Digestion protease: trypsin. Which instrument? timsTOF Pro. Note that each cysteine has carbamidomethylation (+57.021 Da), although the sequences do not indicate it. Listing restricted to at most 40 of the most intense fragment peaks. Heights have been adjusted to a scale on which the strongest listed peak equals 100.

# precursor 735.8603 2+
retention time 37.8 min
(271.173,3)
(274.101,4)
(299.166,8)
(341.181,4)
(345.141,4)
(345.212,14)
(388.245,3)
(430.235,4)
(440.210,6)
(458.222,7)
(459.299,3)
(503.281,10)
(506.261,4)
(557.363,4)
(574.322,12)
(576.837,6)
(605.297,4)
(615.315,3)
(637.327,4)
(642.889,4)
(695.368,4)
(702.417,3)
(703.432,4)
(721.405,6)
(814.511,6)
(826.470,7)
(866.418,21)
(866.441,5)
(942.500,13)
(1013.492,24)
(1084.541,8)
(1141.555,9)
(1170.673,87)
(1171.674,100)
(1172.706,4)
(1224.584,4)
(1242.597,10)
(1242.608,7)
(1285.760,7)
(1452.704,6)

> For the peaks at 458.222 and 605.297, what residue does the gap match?
The residue mass of phenylalanine (F) is 147.068, which matches the gap of 147.075.

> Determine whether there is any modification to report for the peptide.
None to report.

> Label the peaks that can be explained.
503.281  y5
574.322  y6 +A
866.418  y8 +EY
1013.492  y9 +F
1084.541  y10 +A
1141.555  y11 +G
1242.597  y12 +T
458.222  b5
605.297  b6 +F
1224.584  y12-H2O
440.210  b5-H2O
274.101  int. DTG
345.141  int. DTGA

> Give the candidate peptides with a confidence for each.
{"LDTGAFEYADALGK": "99%"}